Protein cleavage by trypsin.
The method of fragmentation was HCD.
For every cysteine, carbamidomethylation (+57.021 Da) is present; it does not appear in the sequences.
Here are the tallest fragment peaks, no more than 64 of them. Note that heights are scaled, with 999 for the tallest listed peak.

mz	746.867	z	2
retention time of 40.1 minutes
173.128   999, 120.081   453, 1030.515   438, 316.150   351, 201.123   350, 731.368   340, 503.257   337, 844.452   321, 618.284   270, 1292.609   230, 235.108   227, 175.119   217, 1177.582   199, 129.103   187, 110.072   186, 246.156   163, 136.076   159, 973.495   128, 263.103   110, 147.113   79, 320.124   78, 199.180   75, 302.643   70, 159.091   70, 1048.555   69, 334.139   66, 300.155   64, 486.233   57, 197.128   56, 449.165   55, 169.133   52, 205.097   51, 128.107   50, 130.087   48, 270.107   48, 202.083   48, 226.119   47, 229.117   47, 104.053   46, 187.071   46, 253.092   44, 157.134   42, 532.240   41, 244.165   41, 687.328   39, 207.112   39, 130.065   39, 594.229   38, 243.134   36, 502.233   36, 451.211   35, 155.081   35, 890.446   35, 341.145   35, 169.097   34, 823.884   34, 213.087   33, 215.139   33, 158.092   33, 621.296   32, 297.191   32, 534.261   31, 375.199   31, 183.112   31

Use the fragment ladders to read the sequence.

Neutral mass 1491.719 Da (precursor m/z 746.867, 2+).

y ladder (C-terminus first), start = water + proton (19.018):
y1 175.119: +156.101 = R
y2 246.156: +71.037 = A
y3 375.199: +129.043 = E
y4 503.257: +128.058 = Q
y5 618.284: +115.027 = D
y6 731.368: +113.084 = L/I
y7 844.452: +113.084 = L/I
y8 973.495: +129.043 = E
y9 1030.515: +57.020 = G
y10 1177.582: +147.067 = F
y11 1292.609: +115.027 = D
Delta (MH+ - last y): 200.12 = maybe L/I + S, or T + V; order not shown

b ions, from the N-terminus, starting at a proton (1.007):
b2 201.123: +200.116 = maybe L/I + S, or T + V; order not shown
b3 316.150: +115.027 = D

Combined: [gap 200.116]DFGELLDQEAR. These steps give only the mass of each gap. Any L could be I.

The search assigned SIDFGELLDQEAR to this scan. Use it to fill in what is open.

200.116: SI, 200.116 by calculation
The whole peptide comes to 1491.721 Da, against 1491.719 measured.

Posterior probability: 99%
Assigned peaks: {"120.081": "imm. F", "158.092": "y1-NH3", "173.128": "a2", "175.119": "y1", "183.112": "b2-H2O", "187.071": "internal-GE", "201.123": "b2", "205.097": "internal-FG", "215.139": "internal-EL-CO", "229.117": "internal-ID", "235.108": "internal-DF-CO", "243.134": "internal-EL", "246.156": "y2", "263.103": "internal-DF", "300.155": "internal-GEL", "316.150": "b3", "320.124": "internal-DFG", "334.139": "internal-FGE", "375.199": "y3", "449.165": "internal-DFGE", "486.233": "y4-NH3", "502.233": "b5-H2O", "503.257": "y4", "618.284": "y5", "731.368": "y6", "844.452": "y7", "973.495": "y8", "1030.515": "y9", "1177.582": "y10", "1292.609": "y11"}